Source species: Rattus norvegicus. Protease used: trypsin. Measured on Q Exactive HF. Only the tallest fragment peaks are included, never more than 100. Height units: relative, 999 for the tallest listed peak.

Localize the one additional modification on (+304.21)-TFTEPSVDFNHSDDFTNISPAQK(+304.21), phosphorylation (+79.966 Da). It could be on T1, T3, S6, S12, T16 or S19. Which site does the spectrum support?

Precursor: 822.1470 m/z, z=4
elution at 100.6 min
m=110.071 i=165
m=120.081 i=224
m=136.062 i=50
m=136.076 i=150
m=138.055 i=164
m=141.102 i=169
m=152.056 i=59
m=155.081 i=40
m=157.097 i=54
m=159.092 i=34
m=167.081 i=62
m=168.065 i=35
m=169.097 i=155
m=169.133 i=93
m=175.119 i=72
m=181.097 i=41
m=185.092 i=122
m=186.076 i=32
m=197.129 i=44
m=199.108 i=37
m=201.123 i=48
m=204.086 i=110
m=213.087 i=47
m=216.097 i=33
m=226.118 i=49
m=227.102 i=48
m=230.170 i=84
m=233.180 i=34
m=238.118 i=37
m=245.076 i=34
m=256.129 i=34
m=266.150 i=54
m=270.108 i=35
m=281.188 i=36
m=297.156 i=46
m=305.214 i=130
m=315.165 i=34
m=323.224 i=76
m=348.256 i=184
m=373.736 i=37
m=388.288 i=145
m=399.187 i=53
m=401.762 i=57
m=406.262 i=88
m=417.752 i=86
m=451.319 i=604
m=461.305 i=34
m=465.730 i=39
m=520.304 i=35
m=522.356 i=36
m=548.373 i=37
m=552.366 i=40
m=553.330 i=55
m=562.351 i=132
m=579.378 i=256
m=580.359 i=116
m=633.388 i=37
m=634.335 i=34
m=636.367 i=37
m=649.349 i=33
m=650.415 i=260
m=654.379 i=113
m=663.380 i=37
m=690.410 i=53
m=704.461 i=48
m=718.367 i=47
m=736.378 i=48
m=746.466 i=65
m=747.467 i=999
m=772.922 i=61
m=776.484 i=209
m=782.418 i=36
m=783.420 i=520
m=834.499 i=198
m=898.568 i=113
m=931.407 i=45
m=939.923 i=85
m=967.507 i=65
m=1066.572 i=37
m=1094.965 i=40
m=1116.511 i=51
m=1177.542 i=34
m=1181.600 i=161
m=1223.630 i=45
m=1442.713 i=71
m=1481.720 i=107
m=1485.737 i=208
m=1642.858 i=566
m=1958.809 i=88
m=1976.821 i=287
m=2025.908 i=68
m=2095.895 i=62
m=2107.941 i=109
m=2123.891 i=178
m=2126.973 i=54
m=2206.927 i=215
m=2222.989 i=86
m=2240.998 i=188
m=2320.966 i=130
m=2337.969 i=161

The residue carrying it is S12: (+304.21)-TFTEPSVDFNHS(+79.97)DDFTNISPAQK(+304.21). With the modification on S12 there is a fit to b13^2 at 931.407, b14 at 1976.821 and b15 at 2123.891; with it on T16 there is not. b6 at 967.507, b8 at 1181.600 and b10 at 1442.713: consistent with S12, not with S6. On the basis of y5 at 834.499, b14 at 1976.821 and b15 at 2123.891, the site that fits is S12, not S19.

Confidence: 0.99
Ion assignments: y4 (747.467), y1 (451.319), b4 (783.420), b14 (1976.821), y3 (650.415), y2 (579.378), imm F (120.081), b16-18 (2206.927), y5 (834.499), b17-98 (2240.998), b15 (2123.891), PA-28 internal (141.102), imm H (110.071), b8 (1181.600), PA internal (169.097), y2-17 (562.351), intact tag (305.214), b17-18 (2320.966), PS internal (185.092), b3 (654.379), b14-18 (1958.809), b1 (406.262), y5^2 (417.752), b14-98^2 (939.923), b10 (1442.713), b15-98 (2025.908), b6 (967.507), a15 (2095.895), PS-18 internal (167.081), b2 (553.330), PS-28 internal (157.097), b16-98 (2126.973), PSVD internal (399.187), IS internal (201.123), EP internal (227.102), PAQ internal (297.156), b13^2 (931.407), EP-28 internal (199.108), b3-18 (636.367), SPA-18 internal (238.118), y3-17 (633.388), b7 (1066.572), SPA internal (256.129), b18-98^2 (1177.542), NIS internal (315.165), TN internal (216.097)